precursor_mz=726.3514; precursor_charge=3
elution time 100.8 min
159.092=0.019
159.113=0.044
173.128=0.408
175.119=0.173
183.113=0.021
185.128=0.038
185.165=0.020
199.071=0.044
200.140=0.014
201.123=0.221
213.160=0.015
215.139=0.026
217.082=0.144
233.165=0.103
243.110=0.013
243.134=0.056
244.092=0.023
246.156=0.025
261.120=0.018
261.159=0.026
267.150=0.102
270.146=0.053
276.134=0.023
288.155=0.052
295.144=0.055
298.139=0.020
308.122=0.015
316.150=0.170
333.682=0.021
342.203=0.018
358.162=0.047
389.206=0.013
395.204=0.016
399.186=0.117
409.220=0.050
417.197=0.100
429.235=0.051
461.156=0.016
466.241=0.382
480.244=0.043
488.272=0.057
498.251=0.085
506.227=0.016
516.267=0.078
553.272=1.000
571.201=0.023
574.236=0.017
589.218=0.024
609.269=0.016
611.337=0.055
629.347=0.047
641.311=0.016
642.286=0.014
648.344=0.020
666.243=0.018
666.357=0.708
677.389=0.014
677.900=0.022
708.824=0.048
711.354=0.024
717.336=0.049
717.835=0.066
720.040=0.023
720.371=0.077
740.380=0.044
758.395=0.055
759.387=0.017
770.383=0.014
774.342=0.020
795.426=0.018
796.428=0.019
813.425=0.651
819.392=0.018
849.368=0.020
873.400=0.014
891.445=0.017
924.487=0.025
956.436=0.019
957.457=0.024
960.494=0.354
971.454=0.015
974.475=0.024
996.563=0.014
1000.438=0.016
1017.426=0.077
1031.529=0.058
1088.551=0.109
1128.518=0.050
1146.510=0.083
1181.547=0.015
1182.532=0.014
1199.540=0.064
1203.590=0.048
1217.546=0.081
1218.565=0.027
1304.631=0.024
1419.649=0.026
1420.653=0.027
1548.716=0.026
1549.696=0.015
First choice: SISEVLEDTDGAFFLSGYAR, probability 99%
Explained intensity: 83%
Bond coverage: 18 of 19
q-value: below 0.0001
Organism: Paracoccus denitrificans
Order taken from the database: S1-I2
Annotated peaks:
173.128 → a2+
175.119 → y1+
183.113 → b2-H2O+
185.165 → int VL-CO
199.071 → int SE-H2O
201.123 → b2+
213.160 → int VL
215.139 → int LE-CO
217.082 → int SE
233.165 → int FL-CO
243.134 → int LE
244.092 → int DGA
246.156 → y2+
261.159 → int FL
267.150 → int FF-CO
270.146 → b3-H2O+
276.134 → int GAF
288.155 → b3+
295.144 → int FF
298.139 → int SEV-H2O
308.122 → int SGY
316.150 → int SEV
333.682 → y6++
342.203 → int EVL
358.162 → int LED
399.186 → b4-H2O+
409.220 → y3+
417.197 → b4+
429.235 → int ISEV
466.241 → y4+
488.272 → a5+
498.251 → b5-H2O+
516.267 → b5+
553.272 → y5+
611.337 → b6-H2O+
629.347 → b6+
648.344 → y6-H2O+
666.357 → y6+
740.380 → b7-H2O+
758.395 → b7+
813.425 → y7+
960.494 → y8+
974.475 → b9+
1031.529 → y9+
1088.551 → y10+
1146.510 → b11+
1199.540 → b12-H2O+
1217.546 → b12+
1304.631 → y12+
1419.649 → y13+
1420.653 → y13+ iso1

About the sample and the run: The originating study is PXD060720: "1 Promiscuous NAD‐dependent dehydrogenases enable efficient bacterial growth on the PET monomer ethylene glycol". The sample was prepared from Paracoccus denitrificans SD1. The protease here was trypsin. Peptides were fragmented with HCD and the spectra were recorded on Orbitrap Exploris 480.